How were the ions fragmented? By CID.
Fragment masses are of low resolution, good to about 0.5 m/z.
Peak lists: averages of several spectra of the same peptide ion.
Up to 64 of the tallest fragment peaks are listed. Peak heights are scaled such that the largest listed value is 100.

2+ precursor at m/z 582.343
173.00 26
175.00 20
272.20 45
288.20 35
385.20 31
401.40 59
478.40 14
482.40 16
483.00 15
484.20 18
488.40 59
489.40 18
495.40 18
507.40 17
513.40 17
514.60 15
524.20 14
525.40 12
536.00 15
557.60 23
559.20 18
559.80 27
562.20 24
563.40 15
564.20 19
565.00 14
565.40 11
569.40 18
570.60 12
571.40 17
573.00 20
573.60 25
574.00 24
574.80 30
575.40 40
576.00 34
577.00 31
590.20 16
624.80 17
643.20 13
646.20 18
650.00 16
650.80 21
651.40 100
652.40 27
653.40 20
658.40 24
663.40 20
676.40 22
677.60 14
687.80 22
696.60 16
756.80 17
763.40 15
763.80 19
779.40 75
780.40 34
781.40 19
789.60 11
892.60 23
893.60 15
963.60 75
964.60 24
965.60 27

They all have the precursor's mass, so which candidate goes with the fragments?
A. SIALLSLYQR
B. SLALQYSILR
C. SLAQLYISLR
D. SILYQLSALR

B fits best.

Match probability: 99%
Identified fragments:
288.20,y2 +LR
401.40,y3 +I
488.40,y4 +S
651.40,y5 +Y
779.40,y6 +Q
892.60,y7 +L
963.60,y8 +A
482.40,y8^2
272.20,b3 +SLA
385.20,b4 +L
513.40,b5 +Q
676.40,b6 +Y
763.40,b7 +S
495.40,b5-H2O
658.40,b6-H2O
573.60,prec-H2O^2
489.40,y4+i
652.40,y5+i
780.40,y6+i
893.60,y7+i
964.60,y8+i